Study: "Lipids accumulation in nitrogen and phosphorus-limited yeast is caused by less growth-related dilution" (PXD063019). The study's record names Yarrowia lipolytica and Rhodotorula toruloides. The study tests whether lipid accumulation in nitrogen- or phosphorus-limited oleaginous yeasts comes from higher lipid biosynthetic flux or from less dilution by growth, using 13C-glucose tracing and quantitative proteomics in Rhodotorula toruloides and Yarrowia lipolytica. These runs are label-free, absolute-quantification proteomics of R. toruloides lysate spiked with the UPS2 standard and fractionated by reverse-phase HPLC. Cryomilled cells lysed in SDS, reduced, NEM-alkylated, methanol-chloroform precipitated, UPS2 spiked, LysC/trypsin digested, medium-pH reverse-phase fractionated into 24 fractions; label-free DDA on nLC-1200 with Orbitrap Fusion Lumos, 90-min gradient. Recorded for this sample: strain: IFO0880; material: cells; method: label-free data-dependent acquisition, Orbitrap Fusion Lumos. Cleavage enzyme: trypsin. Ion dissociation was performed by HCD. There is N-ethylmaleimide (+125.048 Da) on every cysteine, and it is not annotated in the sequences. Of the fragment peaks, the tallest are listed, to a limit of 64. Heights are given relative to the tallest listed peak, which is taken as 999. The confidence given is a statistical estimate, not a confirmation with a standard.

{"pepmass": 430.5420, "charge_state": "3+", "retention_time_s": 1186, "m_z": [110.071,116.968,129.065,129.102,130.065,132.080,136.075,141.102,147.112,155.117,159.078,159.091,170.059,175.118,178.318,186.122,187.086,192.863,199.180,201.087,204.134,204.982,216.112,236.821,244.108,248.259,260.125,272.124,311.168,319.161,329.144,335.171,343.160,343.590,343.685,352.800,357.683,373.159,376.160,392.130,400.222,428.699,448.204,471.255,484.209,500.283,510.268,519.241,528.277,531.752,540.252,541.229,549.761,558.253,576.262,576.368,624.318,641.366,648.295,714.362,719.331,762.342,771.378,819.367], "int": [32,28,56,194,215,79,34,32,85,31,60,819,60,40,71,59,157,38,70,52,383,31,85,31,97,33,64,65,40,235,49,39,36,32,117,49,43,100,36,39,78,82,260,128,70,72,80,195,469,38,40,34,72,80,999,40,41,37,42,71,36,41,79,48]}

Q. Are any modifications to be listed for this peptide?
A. None to report.

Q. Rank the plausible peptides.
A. KAEAAGWGAEDGK [confident, 99%]

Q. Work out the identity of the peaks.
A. 129.065 -> int AG | 129.102 -> y(1)-18 | 147.112 -> y(1) | 159.091 -> W immonium | 186.122 -> y(2)-18 | 201.087 -> int AE | 204.134 -> y(2) | 216.112 -> int GW-28 | 244.108 -> int GW | 260.125 -> y(5)^2 | 272.124 -> int AEA | 311.168 -> b(3)-18 | 319.161 -> y(3) | 329.144 -> int EAAG | 343.160 -> int AEAA | 357.683 -> b(7)^2 | 373.159 -> y(7)-17^2 | 400.222 -> b(4) | 448.204 -> y(4) | 471.255 -> b(5) | 500.283 -> a(6) | 510.268 -> b(6)-18 | 519.241 -> y(5) | 528.277 -> b(6) | 558.253 -> y(6)-18 | 576.262 -> y(6) | 714.362 -> b(7) | 762.342 -> y(7) | 771.378 -> b(8) | 819.367 -> y(8)

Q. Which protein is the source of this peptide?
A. Hyaluronan/mRNA-binding protein (Rt10032_c01g0414, A0A511K7X2, Rhodotorula toruloides), residues 137 to 149 (other genes whose proteins hold it: 1).

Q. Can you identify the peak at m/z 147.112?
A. The ion y(1) gives the peak at m/z 147.112; it corresponds to the last residue (K), charge 1+.

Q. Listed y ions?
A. y1, y2, y3, y4, y5, y6, y7 and y8.

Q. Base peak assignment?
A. The signal at m/z 576.262 is annotated y(6): the last 6 residues (GAEDGK), charge 1+.